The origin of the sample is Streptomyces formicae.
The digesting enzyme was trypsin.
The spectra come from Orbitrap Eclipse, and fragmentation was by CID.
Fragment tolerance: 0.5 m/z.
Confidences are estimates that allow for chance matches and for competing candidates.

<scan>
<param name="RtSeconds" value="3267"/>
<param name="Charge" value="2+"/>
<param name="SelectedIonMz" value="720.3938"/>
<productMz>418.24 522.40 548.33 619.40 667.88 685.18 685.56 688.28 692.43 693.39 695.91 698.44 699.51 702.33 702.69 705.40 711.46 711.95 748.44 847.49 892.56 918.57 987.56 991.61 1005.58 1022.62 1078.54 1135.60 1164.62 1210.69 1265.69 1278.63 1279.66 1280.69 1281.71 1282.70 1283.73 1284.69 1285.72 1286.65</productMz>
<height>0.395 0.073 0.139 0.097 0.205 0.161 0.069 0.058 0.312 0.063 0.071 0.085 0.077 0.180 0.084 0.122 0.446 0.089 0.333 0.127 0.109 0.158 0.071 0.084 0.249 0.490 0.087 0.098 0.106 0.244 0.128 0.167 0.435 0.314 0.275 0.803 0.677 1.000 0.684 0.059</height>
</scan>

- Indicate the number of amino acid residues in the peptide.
  Peptide length = 11 residues.

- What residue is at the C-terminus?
  R = arginine.

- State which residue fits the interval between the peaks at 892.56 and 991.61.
  The separation is 99.05, consistent with valine (V) at residue mass 99.07.

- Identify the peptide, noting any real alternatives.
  {"(tmtpro)-GSVAEVASPYR": "99%"}

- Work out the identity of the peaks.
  {"y3-17": 418.24, "y4": 522.40, "b3": 548.33, "b4": 619.40, "y6": 692.43, "y6 13C": 693.39, "parent-18^2": 711.46, "b5": 748.44, "b6": 847.49, "y8": 892.56, "b7": 918.57, "b8-18": 987.56, "y9": 991.61, "b8": 1005.58, "y10": 1078.54, "b10": 1265.69}

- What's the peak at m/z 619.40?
  It is b4 at m/z 619.40: the first 4 residues (GSVA), charge 1+.

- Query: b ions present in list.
  b3, b4, b5, b6, b7, b8 and b10.

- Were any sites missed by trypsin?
  Zero missed sites.

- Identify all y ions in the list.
  y4, y6, y8, y9 and y10.